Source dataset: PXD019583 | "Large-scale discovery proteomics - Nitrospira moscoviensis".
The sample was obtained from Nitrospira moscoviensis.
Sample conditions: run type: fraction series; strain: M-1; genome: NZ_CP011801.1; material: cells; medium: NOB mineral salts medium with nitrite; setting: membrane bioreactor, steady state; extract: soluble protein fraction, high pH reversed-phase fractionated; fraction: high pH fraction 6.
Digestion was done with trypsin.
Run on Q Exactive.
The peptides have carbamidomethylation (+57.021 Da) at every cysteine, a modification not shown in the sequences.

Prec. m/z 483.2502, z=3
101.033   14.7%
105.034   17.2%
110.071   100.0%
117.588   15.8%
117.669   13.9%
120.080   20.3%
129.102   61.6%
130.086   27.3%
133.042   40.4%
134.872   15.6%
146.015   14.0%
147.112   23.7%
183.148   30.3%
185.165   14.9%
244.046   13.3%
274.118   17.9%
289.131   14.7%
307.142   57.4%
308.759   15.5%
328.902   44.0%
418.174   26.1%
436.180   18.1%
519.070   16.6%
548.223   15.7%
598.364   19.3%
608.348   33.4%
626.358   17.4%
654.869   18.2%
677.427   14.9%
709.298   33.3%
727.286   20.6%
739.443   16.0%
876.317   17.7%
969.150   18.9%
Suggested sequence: ARPVTTLCIECK (confidence 0.90)
Molecular formula: C60H106N18O19S2 | Calculated mass: 1446.7323 Da | Precursor mass error: -2.4 ppm | Intensity explained: 45% | Protein match: Putative RNA polymerase-binding protein DksA (NITMOv2_0208, A0A0K2G7Q6) | Protein positions: 128-139 | Neutral mass: 1446.729 Da | Order not fixed by the main ion series: A1-T6, C8-I9
Peak labels:
- 147.112: y1
- 307.142: y2
- 436.180: y3
- 709.298: y5
- 626.358: b6
- 739.443: b7
- 129.102: y1-H2O
- 130.086: y1-NH3
- 289.131: y2-H2O
- 418.174: y3-H2O
- 608.348: b6-H2O
- 598.364: a6
- 133.042: Imm-C(cam)